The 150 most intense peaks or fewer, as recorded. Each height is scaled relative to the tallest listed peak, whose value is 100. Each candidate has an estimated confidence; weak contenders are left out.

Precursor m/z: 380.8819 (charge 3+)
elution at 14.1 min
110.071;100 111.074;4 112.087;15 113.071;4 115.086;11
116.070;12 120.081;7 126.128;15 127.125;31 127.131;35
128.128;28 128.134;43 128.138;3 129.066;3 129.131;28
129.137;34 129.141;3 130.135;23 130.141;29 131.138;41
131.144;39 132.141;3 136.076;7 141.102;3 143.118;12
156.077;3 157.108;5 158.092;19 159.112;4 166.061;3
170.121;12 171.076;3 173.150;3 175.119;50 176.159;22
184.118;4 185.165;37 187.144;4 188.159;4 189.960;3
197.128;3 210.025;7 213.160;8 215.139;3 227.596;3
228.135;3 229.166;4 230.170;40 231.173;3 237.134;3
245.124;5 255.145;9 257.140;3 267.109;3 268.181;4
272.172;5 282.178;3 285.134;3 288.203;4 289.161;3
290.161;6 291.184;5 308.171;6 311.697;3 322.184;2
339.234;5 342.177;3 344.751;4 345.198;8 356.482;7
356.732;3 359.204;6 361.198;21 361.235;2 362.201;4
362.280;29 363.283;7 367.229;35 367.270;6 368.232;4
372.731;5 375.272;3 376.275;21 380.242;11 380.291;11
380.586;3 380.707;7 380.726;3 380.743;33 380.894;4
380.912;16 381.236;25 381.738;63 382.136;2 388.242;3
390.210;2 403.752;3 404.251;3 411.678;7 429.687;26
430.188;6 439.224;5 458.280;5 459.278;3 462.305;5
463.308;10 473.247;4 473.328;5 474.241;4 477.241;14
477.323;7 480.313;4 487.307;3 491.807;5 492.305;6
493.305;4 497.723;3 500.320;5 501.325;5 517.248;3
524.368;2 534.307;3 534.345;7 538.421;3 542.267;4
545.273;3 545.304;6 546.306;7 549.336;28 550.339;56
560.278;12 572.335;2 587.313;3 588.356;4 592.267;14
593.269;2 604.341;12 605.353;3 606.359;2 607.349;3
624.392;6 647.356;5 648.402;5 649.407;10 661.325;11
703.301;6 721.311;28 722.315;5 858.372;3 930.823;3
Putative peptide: (tmt)-HLTSNSPR - 0.99
Chemical formula: C45[13C]4H82N15[15N]O15
Theoretical neutral mass: 1139.6250 Da
Matched intensity: 44%
Cleavages seen: 7 of 7
Protein match: Junction plakoglobin (Jup, Q02257)
Protein positions: 360-367
Observed mass: 1139.624 Da
Assignments:
110.07 Imm-H
111.07 Imm-H 13C
112.09 Imm-R-NH3
126.13 tag reporter
127.13 tag reporter
127.13 tag reporter
128.13 tag reporter
128.13 tag reporter
128.14 tag reporter
129.13 tag reporter
129.14 tag reporter
129.14 tag reporter
130.14 tag reporter
130.14 tag reporter
131.14 tag reporter
131.14 tag reporter
132.14 tag reporter 13C
157.11 y1-H2O
158.09 y1-NH3
175.12 y1
184.12 b1++
230.17 whole tag
231.17 whole tag 13C
255.15 y2-NH3
272.17 y2
282.18 b3-H2O++
291.18 b3++
339.23 a1
342.18 y3-NH3
359.20 y3
367.23 b1
368.23 b1 13C
462.31 b2-H2O
473.25 y4
480.31 b2
542.27 y5-H2O
560.28 y5
661.33 y6

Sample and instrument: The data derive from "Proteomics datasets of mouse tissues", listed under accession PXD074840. Biological source: Mus musculus. Protease: trypsin. Instrument and fragmentation method: Orbitrap Exploris 240, HCD.